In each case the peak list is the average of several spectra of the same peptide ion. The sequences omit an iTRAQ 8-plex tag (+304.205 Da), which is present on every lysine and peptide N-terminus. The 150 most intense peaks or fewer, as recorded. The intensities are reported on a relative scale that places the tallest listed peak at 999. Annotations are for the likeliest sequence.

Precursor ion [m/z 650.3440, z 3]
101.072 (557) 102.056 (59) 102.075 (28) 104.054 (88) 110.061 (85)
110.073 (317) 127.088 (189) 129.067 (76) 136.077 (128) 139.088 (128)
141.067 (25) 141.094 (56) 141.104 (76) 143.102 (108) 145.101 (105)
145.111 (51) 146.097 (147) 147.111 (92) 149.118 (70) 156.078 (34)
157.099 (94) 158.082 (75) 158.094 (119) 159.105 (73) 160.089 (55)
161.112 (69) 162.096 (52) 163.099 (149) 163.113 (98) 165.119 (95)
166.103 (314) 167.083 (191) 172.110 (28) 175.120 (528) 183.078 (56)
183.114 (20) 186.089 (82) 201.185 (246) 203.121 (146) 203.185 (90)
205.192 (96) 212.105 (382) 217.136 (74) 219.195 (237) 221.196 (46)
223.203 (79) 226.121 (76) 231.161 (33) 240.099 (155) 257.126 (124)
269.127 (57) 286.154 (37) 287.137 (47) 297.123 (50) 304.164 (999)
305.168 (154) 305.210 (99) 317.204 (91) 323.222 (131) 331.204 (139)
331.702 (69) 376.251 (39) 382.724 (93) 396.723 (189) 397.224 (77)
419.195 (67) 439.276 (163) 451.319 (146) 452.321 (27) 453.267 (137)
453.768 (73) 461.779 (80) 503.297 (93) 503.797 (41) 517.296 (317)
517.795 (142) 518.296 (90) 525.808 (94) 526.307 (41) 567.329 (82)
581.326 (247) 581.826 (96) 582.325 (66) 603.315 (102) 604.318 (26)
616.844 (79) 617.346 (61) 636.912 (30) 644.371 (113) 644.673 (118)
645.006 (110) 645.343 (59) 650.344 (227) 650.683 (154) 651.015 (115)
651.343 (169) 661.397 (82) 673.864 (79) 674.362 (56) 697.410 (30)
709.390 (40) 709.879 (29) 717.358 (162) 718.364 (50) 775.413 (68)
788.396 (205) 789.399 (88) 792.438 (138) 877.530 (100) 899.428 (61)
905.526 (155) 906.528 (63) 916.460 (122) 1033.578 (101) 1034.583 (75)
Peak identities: y1 +R (175.120), y2 +E (304.164), y3 +D (419.195), y5 +AL (603.315), y6 +N (717.358), y7 +A (788.396), y8 +Q (916.460), b1++ +R (231.161), b3 +AE (661.397), b3++ (331.204), b4 +M (792.438), b4++ (396.723), b5 +L (905.526), b5++ (453.267), b6 +Q (1033.578), b6++ (517.296), b7++ +Q (581.326), b8++ +A (616.844), b9++ +N (673.864), b10++ +A (709.390), y1-NH3 (158.094), y2-H2O (286.154), y2-NH3 (287.137), y8-NH3 (899.428), b3-NH3 (644.371), b4-NH3 (775.413), a5 (877.530), p-NH3+++ (644.673), p+++ (650.344), int(ANA) (257.126), Q immonium (101.072), E immonium (102.056), M immonium (104.054), cleaved tag (305.210), Q immonium isotope (102.075), y2 isotope (305.168), b3++ isotope (331.702), b4++ isotope (397.224), b5++ isotope (453.768), b6++ isotope (517.795), b6++ 2nd isotope (518.296), b7++ isotope (581.826), b7++ 2nd isotope (582.325), y5 isotope (604.318), b8++ isotope (617.346), p-NH3+++ isotope (645.006), p-NH3+++ 2nd isotope (645.343), p+++ isotope (650.683), p+++ 2nd isotope (651.015), p+++ 3rd isotope (651.343), b9++ isotope (674.362), y6 isotope (718.364), y7 isotope (789.399), b5 isotope (906.528), b6 isotope (1034.583)
Proposed sequence: RAEMLQQANALDER
Reliability: very high
Alternative assignments: none
Molecular formula: C73[13C]7H137N26[15N]O27S
Theoretical neutral mass: 1948.0103 Da
Matched intensity: 55%
Species: Escherichia coli
Order taken from the database: A2-E3

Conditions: The sample was obtained from Escherichia coli. The fragmentation method was HCD.